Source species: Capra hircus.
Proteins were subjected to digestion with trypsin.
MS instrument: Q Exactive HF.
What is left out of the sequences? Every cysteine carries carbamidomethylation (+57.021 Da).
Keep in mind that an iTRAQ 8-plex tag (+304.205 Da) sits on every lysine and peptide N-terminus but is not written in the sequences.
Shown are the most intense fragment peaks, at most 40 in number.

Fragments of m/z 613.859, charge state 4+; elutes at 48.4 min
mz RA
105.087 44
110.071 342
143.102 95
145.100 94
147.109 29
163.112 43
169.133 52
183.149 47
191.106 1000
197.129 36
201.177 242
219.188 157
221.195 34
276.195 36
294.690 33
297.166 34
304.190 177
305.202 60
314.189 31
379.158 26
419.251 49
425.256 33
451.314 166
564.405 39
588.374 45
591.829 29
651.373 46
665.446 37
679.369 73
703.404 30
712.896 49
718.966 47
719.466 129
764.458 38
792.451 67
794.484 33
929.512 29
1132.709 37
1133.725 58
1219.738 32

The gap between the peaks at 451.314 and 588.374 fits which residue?
The two peaks differ by 137.060; this matches histidine (H), residue mass 137.059.

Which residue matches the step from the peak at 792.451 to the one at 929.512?
Subtraction gives 137.061, which matches the residue mass of histidine (H) (137.059).

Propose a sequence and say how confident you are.
GGPYLHPVGLELLVDHK
Reliability: 99%
Other contenders: -

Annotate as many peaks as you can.
110.07,immonium H
294.69,y2++
419.25,b2+
451.31,y1+
588.37,y2+
591.83,b9++
651.37,a4+
679.37,b4+
703.40,y3+
712.90,b11++
764.46,a5+
792.45,b5+
929.51,b6+

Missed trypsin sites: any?
None were missed.